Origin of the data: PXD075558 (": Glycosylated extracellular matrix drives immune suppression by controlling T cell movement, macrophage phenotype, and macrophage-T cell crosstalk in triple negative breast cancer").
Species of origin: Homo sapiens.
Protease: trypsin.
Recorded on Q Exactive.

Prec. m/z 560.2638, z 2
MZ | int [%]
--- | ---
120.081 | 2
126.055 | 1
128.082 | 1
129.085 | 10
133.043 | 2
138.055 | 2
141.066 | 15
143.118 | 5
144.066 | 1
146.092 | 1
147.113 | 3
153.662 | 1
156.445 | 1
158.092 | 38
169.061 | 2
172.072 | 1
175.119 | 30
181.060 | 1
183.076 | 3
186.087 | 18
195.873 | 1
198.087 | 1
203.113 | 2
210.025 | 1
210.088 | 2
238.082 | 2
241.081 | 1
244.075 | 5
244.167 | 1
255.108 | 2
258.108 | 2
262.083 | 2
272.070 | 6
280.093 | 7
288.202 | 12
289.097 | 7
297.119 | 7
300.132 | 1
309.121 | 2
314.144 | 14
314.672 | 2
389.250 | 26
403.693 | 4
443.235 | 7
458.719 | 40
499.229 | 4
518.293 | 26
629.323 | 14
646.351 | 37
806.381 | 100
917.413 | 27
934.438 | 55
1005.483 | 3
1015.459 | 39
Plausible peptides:
#1 NAQC(cam)QETIR 99%
Mods: carbamidomethylation on C4 | Chemical formula: C43H74N16O17S | Theoretical neutral mass: 1118.5139 Da | Explained intensity: 77% | Cleavages seen: 8 of 8 | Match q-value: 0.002 | Source protein: Midkine (MDK, P21741) | Position in protein: 113-121 | Protein's organism: Homo sapiens | Termini: one end was not made by the enzyme
Fragment annotation: 133.043 -> C(cam) immonium, 158.092 -> a2, 169.061 -> b2-NH3, 175.119 -> y1, 186.087 -> b2, 258.108 -> int QE, 288.202 -> y2, 289.097 -> int QC(cam), 297.119 -> b3-NH3, 314.144 -> b3, 314.672 -> y5-H2O++, 389.250 -> y3, 403.693 -> y6++, 458.719 -> y7-H2O++, 518.293 -> y4, 629.323 -> y5-NH3, 646.351 -> y5, 806.381 -> y6, 917.413 -> y7-NH3, 934.438 -> y7, 1005.483 -> y8